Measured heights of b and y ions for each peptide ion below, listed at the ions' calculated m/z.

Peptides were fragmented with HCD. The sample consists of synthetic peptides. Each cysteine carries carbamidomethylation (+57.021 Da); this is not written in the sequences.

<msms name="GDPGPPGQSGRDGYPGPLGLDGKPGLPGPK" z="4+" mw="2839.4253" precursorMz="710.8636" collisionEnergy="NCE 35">
<mz_array>147.113 173.056 244.166 270.108 301.187 327.130 333.203 397.250 398.240 424.183 425.761 449.266 483.274 500.624 503.739 511.324 521.235 539.816 568.327 665.398 673.396 683.369 701.906 712.380 750.433 755.066 774.073 793.493 806.424 831.964 838.775 847.422 850.515 853.400 857.782 860.475 890.133 938.453 965.541 1006.470 1024.550 1068.066 1078.625 1135.647 1160.606 1209.132 1248.731 1345.784 1402.805 1499.858</mz_array>
<intensity_array>266 829 1545 726 731 1378 1971 284 6968 355 909 72 482 290 145 310 50 282 1368 10000 931 54 287 149 1833 119 411 214 2296 56 2302 63 1182 149 690 83 246 134 1172 61 76 174 288 945 259 801 201 91 158 60</intensity_array>
<annotation>"y1" "b2" "y2" "b3" "y3" "b4" "y7 2+" "y8 2+" "y4" "b5" "y9 2+" "y14 3+" "y10 2+" "y16 3+" "b11 2+" "y5" "b6" "y11 2+" "y12 2+" "y7" "y14 2+" "y21 3+" "y15 2+" "y22 3+" "y16 2+" "y23 3+" "y24 3+" "y8" "y25 3+" "y17 2+" "y26 3+" "b27 3+" "y9" "b18 2+" "y27 3+" "y18 2+" "y28 3+" "b20 2+" "y10" "b11" "y21 2+" "y22 2+" "y11" "y12" "y24 2+" "y25 2+" "y13" "y14" "y15" "y16"</annotation>
</msms>

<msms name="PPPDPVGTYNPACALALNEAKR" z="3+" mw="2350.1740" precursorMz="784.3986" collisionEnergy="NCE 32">
<mz_array>175.119 407.193 603.314 617.337 657.353 730.421 801.458 914.542 924.446 973.002 985.579 1038.489 1127.568 1145.609 1313.699</mz_array>
<intensity_array>5293 5928 3889 3291 5601 7056 10000 5508 3403 3689 6079 8350 2413 8691 6123</intensity_array>
<annotation>"y1" "b4" "b6" "y5" "y12 2+" "y6" "y7" "y8" "b9" "y18 2+" "y9" "b10" "y21 2+" "y10" "y12"</annotation>
</msms>

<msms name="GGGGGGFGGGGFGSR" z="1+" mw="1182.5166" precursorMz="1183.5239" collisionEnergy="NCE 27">
<mz_array>175.119 262.151 319.172 466.241 523.262 580.284 637.305 694.327 718.290 841.395 865.359 898.417 922.380 955.438 1009.412 1069.481</mz_array>
<intensity_array>10000 1345 1868 2935 2250 2218 1918 3533 1671 1941 5249 1898 1794 1460 3096 4763</intensity_array>
<annotation>"y1" "y2" "y3" "y4" "y5" "y6" "y7" "y8" "b11" "y9" "b12" "y10" "b13" "y11" "b14" "y13"</annotation>
</msms>